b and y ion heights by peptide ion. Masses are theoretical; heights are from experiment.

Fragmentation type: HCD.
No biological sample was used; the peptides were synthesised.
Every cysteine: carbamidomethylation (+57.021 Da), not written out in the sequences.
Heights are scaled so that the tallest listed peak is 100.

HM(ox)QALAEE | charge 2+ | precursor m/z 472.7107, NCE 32
BEGIN PEAKS
148.0604(100) [y1+]
242.6023(10) [b4++]
277.1030(9) [y2+]
285.1016(26) [b2+]
348.1401(6) [y3+]
413.1602(32) [b3+]
484.1973(80) [b4+]
597.2814(79) [b5+]
668.3185(64) [b6+]
797.3610(12) [b7+]
END PEAKS

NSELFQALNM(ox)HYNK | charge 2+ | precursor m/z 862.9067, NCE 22
BEGIN PEAKS
202.0822(23) [b2+]
261.1557(23) [y2+]
331.1248(57) [b3+]
424.2191(46) [y3+]
444.2089(64) [b4+]
561.2780(16) [y4+]
591.2773(14) [b5+]
641.3058(16) [y10++]
697.8479(46) [y11++]
708.3134(17) [y5+]
762.3692(20) [y12++]
790.3730(44) [b7+]
805.8852(17) [y13++]
822.3563(100) [y6+]
935.4404(39) [y7+]
1006.4775(67) [y8+]
1134.5360(69) [y9+]
1281.6045(83) [y10+]
1301.5942(21) [b11+]
END PEAKS

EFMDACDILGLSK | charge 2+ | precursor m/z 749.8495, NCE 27
BEGIN PEAKS
147.1128(6) [y1+]
234.1448(46) [y2+]
277.1183(56) [b2+]
347.2289(9) [y3+]
404.2504(58) [y4+]
408.1588(5) [b3+]
453.2417(4) [y8++]
488.7602(3) [y9++]
517.3344(38) [y5+]
523.1857(5) [b4+]
546.2737(2) [y10++]
594.2228(4) [b5+]
611.7939(20) [y11++]
630.4185(18) [y6+]
685.3282(4) [y12++]
745.4454(37) [y7+]
754.2535(1) [b6+]
869.2804(2) [b7+]
905.4761(78) [y8+]
976.5132(64) [y9+]
982.3645(3) [b8+]
1091.5402(100) [y10+]
1095.4485(1) [b9+]
1152.4700(2) [b10+]
1222.5806(67) [y11+]
1265.5541(2) [b11+]
1369.6490(1) [y12+]
END PEAKS

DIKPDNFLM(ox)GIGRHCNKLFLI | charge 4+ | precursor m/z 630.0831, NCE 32
BEGIN PEAKS
132.1019(34) [y1+]
229.1183(17) [b2+]
245.1860(29) [y2+]
342.1716(6) [b6++]
357.2133(4) [b3+]
374.2418(4) [y6++]
392.2544(3) [y3+]
415.7058(9) [b7++]
472.2478(3) [b8++]
525.6146(11) [y13+++]
563.3093(8) [y14+++]
569.2930(7) [b5+]
612.3322(8) [y15+++]
629.3479(22) [y10++]
633.4334(3) [y5+]
650.3464(5) [y16+++]
683.3359(82) [b6+]
685.8899(9) [y11++]
709.3593(6) [b18+++]
714.4006(87) [y12++]
721.0397(18) [y18+++]
763.7380(8) [y19+++]
787.9183(100) [y13++]
830.4043(78) [b7+]
844.4604(16) [y14++]
943.4883(9) [b8+]
975.0161(4) [y16++]
END PEAKS

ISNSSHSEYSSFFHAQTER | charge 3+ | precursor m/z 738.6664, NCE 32
BEGIN PEAKS
175.1190(25) [y1+]
201.1234(11) [b2+]
304.1616(3) [y2+]
315.1663(3) [b3+]
371.1855(50) [y6++]
402.1983(3) [b4+]
405.2092(13) [y3+]
421.6856(1) [b8++]
444.7198(16) [y7++]
489.2303(3) [b5+]
503.2173(1) [b9++]
518.2540(5) [y8++]
533.2678(31) [y4+]
546.7333(1) [b10++]
561.7700(7) [y9++]
604.3049(100) [y5+]
626.2892(7) [b6+]
686.8177(11) [y11++]
713.3213(5) [b7+]
741.3638(77) [y6+]
751.3389(7) [y12++]
794.8550(25) [y13++]
805.8472(5) [b14++]
841.3657(1) [b15++]
842.3639(7) [b8+]
863.3844(22) [y14++]
888.4323(36) [y7+]
905.3950(1) [b16++]
906.9005(10) [y15++]
950.4164(8) [y16++]
1005.4272(6) [b9+]
1007.4379(7) [y17++]
1035.5006(10) [y8+]
1050.9540(12) [y18++]
1092.4592(2) [b10+]
1122.5327(11) [y9+]
1179.4912(5) [b11+]
1209.5647(13) [y10+]
1326.5597(5) [b12+]
1372.6281(9) [y11+]
1473.6281(7) [b13+]
1501.6707(5) [y12+]
1588.7026(7) [y13+]
END PEAKS

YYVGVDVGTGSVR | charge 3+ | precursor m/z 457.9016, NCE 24
BEGIN PEAKS
175.1190(14) [y1+]
260.1479(6) [y5++]
288.6586(7) [y6++]
327.1339(77) [b2+]
418.2408(51) [y4+]
426.2024(18) [b3+]
483.2238(9) [b4+]
519.2885(36) [y5+]
576.3100(100) [y6+]
582.2922(14) [b5+]
675.3784(8) [y7+]
697.3192(63) [b6+]
853.4091(7) [b8+]
END PEAKS

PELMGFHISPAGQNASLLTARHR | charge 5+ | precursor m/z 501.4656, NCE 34
BEGIN PEAKS
156.5926(2) [y2++]
175.1190(44) [y1+]
227.1026(39) [b2+]
312.1779(7) [y2+]
320.6855(8) [y5++]
340.1867(18) [b3+]
377.2275(23) [y6++]
406.6916(20) [b7++]
433.7696(36) [y7++]
463.2336(10) [b8++]
468.2790(7) [y3+]
471.2272(3) [b4+]
477.2856(100) [y8++]
506.7497(76) [b9++]
512.8041(50) [y9++]
555.2761(10) [b10++]
569.8256(66) [y10++]
590.7946(16) [b11++]
619.3054(8) [b12++]
633.8549(4) [y11++]
640.3638(5) [y5+]
659.3573(3) [y18+++]
675.3171(7) [b6+]
683.3347(8) [b13++]
740.3561(3) [b14++]
812.3760(10) [b7+]
925.4600(4) [b8+]
1012.4921(10) [b9+]
END PEAKS

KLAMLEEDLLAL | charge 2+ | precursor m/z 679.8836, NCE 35
BEGIN PEAKS
132.1019(38) [y1+]
203.1390(62) [y2+]
242.1863(3) [b2+]
313.2234(4) [b3+]
444.2639(9) [b4+]
465.7337(6) [b8++]
522.2757(3) [b9++]
557.3480(12) [b5+]
686.3906(10) [b6+]
815.4332(8) [b7+]
930.4601(75) [b8+]
1043.5442(100) [b9+]
1156.6282(23) [b10+]
1227.6653(6) [b11+]
END PEAKS

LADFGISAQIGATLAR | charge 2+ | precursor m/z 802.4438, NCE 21
BEGIN PEAKS
300.1554(13) [b3+]
359.2401(10) [y3+]
504.2453(17) [b5+]
579.3355(8) [y12++]
588.3464(56) [y6+]
617.3293(41) [b6+]
652.8697(9) [y13++]
701.4304(25) [y7+]
704.3614(10) [b7+]
710.3832(14) [y14++]
829.4890(31) [y8+]
900.5261(30) [y9+]
903.4570(16) [b9+]
987.5582(100) [y10+]
1016.5411(20) [b10+]
1100.6422(15) [y11+]
1157.6637(27) [y12+]
END PEAKS